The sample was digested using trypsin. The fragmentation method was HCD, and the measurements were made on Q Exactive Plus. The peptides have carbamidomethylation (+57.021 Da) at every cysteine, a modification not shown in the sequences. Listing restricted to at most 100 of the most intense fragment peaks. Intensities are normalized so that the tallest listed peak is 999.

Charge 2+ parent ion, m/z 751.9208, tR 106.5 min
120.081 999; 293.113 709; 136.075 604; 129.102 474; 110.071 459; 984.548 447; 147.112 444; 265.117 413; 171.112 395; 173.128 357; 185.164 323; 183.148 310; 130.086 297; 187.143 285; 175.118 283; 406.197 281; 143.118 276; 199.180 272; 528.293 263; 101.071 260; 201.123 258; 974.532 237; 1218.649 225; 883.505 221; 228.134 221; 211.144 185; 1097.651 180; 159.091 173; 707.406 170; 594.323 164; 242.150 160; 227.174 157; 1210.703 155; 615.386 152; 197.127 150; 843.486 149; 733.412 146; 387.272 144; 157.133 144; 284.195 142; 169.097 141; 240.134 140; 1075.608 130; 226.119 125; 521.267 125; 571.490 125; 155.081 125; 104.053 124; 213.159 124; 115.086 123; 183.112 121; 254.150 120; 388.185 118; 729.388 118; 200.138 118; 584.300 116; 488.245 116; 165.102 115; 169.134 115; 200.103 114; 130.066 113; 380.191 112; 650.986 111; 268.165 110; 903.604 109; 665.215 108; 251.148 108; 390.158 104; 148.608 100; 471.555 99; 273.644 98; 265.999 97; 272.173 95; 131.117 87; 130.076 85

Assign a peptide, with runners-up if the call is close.
EYLITLLEHLMK
Reliability: very high, 98%

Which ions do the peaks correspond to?
immonium M = 104.053 | immonium H = 110.071 | y1-H2O = 129.102 | y1-NH3 = 130.086 | immonium Y = 136.075 | y1 = 147.112 | a2 = 265.117 | b2 = 293.113 | internal-LEH = 380.191 | b3-H2O = 388.185 | b3 = 406.197 | y4 = 528.293 | b6 = 733.412 | y7 = 883.505 | y8 = 984.548

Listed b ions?
b2, b3 and b6.

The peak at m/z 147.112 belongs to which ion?
The ion observed at m/z 147.112 is y1. It represents the last residue (K), charge 1+.

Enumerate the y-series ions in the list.
y1, y4, y7 and y8.

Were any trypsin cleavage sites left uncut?
None.